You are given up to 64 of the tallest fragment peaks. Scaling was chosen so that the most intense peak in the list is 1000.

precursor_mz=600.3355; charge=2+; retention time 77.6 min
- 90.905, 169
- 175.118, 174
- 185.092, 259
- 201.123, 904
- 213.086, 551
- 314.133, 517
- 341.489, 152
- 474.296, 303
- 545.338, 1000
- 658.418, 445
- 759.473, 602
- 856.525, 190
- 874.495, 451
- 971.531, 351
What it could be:
1. DLPDTIASLVR, almost certain
Modified residues: none; Monoisotopic mass: 1198.6558 Da; Error: +0.6 ppm; Bonds covered: 6 of 10; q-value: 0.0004; Measured neutral mass: 1198.656 Da; Order taken from the database: D1-P3, S8-V10
Fragment annotation: y5 = 545.338; a2 = 201.123; y7 = 759.473; internal-PD = 213.086; internal-PDT = 314.133; y8 = 874.495; y6 = 658.418; y4 = 474.296; internal-PD-CO = 185.092; y1 = 175.118

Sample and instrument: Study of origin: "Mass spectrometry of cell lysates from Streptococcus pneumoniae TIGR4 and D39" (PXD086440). Organisms in this study: Streptococcus pneumoniae TIGR4 and Streptococcus pneumoniae D39. Filtered lysates separated on Superdex 75 SEC; fractions 4-5 concentrated (10 kDa cutoff), run on 12% SDS-PAGE, Coomassie-stained bands excised and trypsin-digested; LC-MS/MS on Q Exactive HF. The proteins underwent trypsin digestion. The spectra come from Q Exactive HF, and fragmentation was by HCD.